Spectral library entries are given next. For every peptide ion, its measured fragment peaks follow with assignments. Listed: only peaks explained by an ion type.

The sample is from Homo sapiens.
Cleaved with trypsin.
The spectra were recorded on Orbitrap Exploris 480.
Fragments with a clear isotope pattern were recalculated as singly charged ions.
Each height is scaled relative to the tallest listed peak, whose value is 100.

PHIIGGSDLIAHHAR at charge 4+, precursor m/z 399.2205
175.119(13) y1
201.123(10) internal DL-CO
203.066(4) internal SD
209.103(6) internal AH
229.118(5) internal DL
235.119(100) b2
246.156(11) y2
260.640(24) y4++
296.159(26) y5++
317.108(6) internal GGSD
348.203(29) b3
352.701(31) y6++
383.215(29) y3
409.243(15) y7++
466.757(13) y8++
518.311(22) b5
520.274(27) y4
558.288(7) y11-H2O++
567.292(10) y11++
575.329(7) b6
591.311(58) y5
704.395(19) y6
ID confidence: confident, 99%

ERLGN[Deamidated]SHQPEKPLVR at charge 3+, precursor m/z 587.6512
175.119(28) y1
185.165(15) internal LV-CO
213.159(5) internal LV
225.098(9) internal SH
227.102(6) internal PE
269.125(5) b2-NH3
353.157(5) internal SHQ
355.198(5) internal PEK
389.187(4) b7-H2O++
398.191(16) b7++
419.761(27) y7++
462.220(46) b8++
474.785(13) y8-H2O++
475.279(16) y8-NH3++
484.325(27) y4
571.284(39) b5
581.647(5) prec-H2O+++
581.979(24) prec-NH3+++
582.312(29) prec-NH3+++ isotope
595.834(6) y10++
596.339(7) y10++ isotope
612.419(20) y5
640.307(8) b6-H2O
658.315(26) b6
741.464(12) y6
767.379(7) a7
777.364(5) b7-H2O
795.375(32) b7
821.492(5) y7-NH3
838.514(100) y7
895.435(5) a8
923.433(12) b8
ID confidence: probable, 95%